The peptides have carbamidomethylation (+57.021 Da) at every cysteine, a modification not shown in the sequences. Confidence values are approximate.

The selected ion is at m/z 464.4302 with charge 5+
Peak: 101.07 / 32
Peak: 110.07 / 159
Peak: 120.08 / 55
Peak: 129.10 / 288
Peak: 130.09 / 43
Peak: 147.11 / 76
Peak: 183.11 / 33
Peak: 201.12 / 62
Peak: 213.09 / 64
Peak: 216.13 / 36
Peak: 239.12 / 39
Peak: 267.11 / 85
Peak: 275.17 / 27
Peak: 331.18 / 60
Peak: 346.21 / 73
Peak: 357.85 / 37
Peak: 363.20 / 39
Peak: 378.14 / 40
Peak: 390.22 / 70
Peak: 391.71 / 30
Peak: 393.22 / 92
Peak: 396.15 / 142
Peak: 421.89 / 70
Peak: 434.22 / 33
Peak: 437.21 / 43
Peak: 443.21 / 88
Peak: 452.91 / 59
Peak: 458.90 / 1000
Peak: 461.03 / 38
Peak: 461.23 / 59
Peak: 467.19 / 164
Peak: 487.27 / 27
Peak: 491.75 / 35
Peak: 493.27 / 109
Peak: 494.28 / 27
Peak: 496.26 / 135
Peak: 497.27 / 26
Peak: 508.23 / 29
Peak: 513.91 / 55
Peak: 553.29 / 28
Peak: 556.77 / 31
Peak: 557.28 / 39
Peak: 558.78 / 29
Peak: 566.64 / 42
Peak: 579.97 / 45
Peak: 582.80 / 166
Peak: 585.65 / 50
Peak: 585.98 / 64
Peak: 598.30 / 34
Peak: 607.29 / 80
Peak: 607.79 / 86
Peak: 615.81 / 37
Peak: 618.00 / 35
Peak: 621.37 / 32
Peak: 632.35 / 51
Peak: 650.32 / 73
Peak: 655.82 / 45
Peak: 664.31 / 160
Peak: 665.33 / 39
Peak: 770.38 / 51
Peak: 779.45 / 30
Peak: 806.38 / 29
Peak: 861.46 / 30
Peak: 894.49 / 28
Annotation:
y1: 147.11
y2: 275.17
y3: 346.21
y4: 493.27
y5: 621.37
y7: 779.45
y7^2: 390.22
y9^2: 496.26
y9^3: 331.18
y10^2: 553.29
y15^3: 566.64
y16^3: 585.65
b2: 267.11
b3: 396.15
b4: 467.19
b10^2: 556.77
b11^2: 607.29
b12^2: 664.31
b12^3: 443.21
b14^3: 513.91
y1-H2O: 129.10
y1-NH3: 130.09
y9-H2O^2: 487.27
b3-H2O: 378.14
a2: 239.12
parent-NH3^5: 461.03
Q immonium: 101.07
H immonium: 110.07
F immonium: 120.08
parent-NH3^5+i: 461.23
b10^2+i: 557.28
y16^3+i: 585.98
b11^2+i: 607.79
Candidates, best first:
  HEEAPGHRPTTNPN(deam)ASKFAQK - high, 99%
Calculated mass: 2317.1200 Da; Mass error: -2.3 ppm; Share of listed intensity explained: 51%; Bond coverage: 14 of 20; Protein match: Cysteine and glycine-rich protein 1 (CSRP1, P21291); Organism: Homo sapiens; Neutral mass: 2317.115 Da

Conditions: The sample originates from Homo sapiens. Digestion was done with trypsin. Peptide fragmentation: HCD.